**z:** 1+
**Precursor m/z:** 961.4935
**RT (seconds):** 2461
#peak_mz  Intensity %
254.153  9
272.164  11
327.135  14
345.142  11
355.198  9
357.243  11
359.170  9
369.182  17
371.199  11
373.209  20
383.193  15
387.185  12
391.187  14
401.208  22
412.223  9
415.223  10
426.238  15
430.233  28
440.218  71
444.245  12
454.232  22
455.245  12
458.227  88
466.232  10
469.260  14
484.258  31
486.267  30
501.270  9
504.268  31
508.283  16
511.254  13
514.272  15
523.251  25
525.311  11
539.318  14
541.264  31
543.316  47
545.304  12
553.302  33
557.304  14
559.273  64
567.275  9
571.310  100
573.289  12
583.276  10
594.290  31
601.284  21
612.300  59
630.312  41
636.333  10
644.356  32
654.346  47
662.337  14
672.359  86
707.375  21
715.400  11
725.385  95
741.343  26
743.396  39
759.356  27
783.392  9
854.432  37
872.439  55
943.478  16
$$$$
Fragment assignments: 391.187 (y4); 504.268 (y5 +L); 662.337 (y7 +SA); 387.185 (b4); 458.227 (b5 +A); 571.310 (b6 +L); 672.359 (b7 +T); 743.396 (b8 +A); 872.439 (b9 +E); 440.218 (b5-18); 553.302 (b6-18); 654.346 (b7-18); 725.385 (b8-18); 854.432 (b9-18); 272.164 (a3); 430.233 (a5); 543.316 (a6); 644.356 (a7); 715.400 (a8); 943.478 (prec-18); 373.209 (internal SALT); 401.208 (internal EISA); 415.223 (internal LTAE)
Peptide candidates:
- GEISALTAEA (confident, 99%)
Elemental formula: C40H68N10O17
Calculated mass: 960.4764 Da
Precursor mass error: +10.2 ppm
Cleavages seen: 7 of 9
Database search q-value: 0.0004
From protein: DNA-binding protein inhibitor ID-1 (ID1, P41134)
Position in protein: 134-143
Organism: Homo sapiens
Observed mass: 960.486 Da
Stretches of unproven order: G1-I3

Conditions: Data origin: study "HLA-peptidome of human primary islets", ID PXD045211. The sample analysed here came from Homo sapiens. Conditions of this sample: material: pancreatic islets; clinical group: non-diabetic donor; treatment: none (untreated); extract: HLA class I-bound peptides (W6/32 immunoprecipitation). The peptides under study were measured in the absence of a protease digestion step. Instrument | timsTOF SCP.